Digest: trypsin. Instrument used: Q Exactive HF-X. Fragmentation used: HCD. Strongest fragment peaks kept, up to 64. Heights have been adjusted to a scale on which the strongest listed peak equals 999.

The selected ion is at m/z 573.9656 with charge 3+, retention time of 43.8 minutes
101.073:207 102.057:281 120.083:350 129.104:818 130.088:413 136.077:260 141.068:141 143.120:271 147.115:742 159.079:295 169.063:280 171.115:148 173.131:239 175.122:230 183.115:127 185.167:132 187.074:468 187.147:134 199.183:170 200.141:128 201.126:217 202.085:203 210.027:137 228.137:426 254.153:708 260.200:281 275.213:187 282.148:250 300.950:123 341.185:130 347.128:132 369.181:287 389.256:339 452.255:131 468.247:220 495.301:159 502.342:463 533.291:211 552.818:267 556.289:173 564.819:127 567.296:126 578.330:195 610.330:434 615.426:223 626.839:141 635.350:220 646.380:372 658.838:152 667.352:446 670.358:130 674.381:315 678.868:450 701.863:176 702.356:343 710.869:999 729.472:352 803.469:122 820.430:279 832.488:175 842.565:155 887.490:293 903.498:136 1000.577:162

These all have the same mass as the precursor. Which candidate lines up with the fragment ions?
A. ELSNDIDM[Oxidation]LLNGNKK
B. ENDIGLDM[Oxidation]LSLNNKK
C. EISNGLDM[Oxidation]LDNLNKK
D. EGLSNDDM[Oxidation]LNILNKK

Answer: D

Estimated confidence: 0.99
Ion assignments:
a1	102.057
y1-H2O	129.104
y1-NH3	130.088
int(GL-CO)	143.120
y1	147.115
a2	159.079
b2-H2O	169.063
int(GL)	171.115
int(LS-CO)	173.131
int(LS-H2O)	183.115
b2	187.074
int(LN-CO)	200.141
int(LS)	201.126
int(SN)	202.085
int(LN)	228.137
y2	275.213
b3-H2O	282.148
b4-H2O	369.181
y3	389.256
y8++	495.301
y4	502.342
y9++	552.818
y10-CH4SO++	578.330
y10++	610.330
y5	615.426
y11-CH4SO++	635.350
y11-NH3++	658.838
y11++	667.352
y12-CH4SO++	678.868
y12-H2O++	701.863
y12-NH3++	702.356
y12++	710.869
y6	729.472
y7	842.565